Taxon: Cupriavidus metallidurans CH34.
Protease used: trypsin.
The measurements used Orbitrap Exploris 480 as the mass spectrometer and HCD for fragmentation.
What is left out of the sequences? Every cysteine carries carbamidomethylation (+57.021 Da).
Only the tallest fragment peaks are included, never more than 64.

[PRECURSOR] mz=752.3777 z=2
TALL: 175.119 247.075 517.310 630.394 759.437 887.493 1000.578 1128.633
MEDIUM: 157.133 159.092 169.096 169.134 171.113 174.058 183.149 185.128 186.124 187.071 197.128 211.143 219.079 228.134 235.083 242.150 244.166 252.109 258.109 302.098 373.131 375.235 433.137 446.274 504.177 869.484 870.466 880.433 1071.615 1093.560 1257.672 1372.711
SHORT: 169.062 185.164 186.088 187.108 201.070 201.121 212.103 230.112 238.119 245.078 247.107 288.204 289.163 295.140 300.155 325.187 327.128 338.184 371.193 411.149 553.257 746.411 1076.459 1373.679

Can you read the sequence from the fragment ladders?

The precursor m/z of 752.3777 at charge 2+ translates to a neutral mass of 1502.741 Da.

We read the y series from the C-terminus, starting from water plus a proton (19.018):
y1 175.119: +156.101 = R
y2 288.204: +113.085 = L/I
y3 375.235: +87.031 = S
y4 446.274: +71.039 = A
y5 517.310: +71.036 = A
y6 630.394: +113.084 = L/I
y7 759.437: +129.043 = E
y8 887.493: +128.056 = Q
y9 1000.578: +113.085 = L/I
y10 1071.615: +71.037 = A
y11 1128.633: +57.018 = G
y12 1257.672: +129.039 = E
y13 1372.711: +115.039 = D
From the last y ion up to MH+: 131.04 = M

Beginning at a proton (1.007), read the b ions from the N-terminus:
b2 247.075: +246.068 = a gap, perhaps D + M
b? 433.137: +186.062 = a gap, perhaps W, or A + D, or E + G
b? 504.177: +71.040 = A

Sequence matched: MDEGALQELAASIR (theoretical mass 1502.740 Da). These steps cannot tell L from I.

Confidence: secure, 99%
Assigned peaks: 157.13 [int(AL-CO)] | 169.06 [int(EG-H2O)] | 175.12 [y1] | 185.13 [int(AL)] | 187.07 [int(EG)] | 201.12 [int(SI)] | 212.10 [int(AAS-H2O)] | 219.08 [a2] | 230.11 [int(AAS)] | 242.15 [int(LQ)] | 245.08 [int(DE)] | 247.08 [b2] | 258.11 [int(QE)] | 288.20 [y2] | 302.10 [int(DEG)] | 371.19 [int(LQE)] | 375.24 [y3] | 433.14 [b4] | 446.27 [y4] | 504.18 [b5] | 517.31 [y5] | 630.39 [y6] | 759.44 [y7] | 869.48 [y8-H2O] | 870.47 [y8-NH3] | 887.49 [y8] | 1000.58 [y9] | 1071.62 [y10] | 1128.63 [y11] | 1257.67 [y12] | 1372.71 [y13]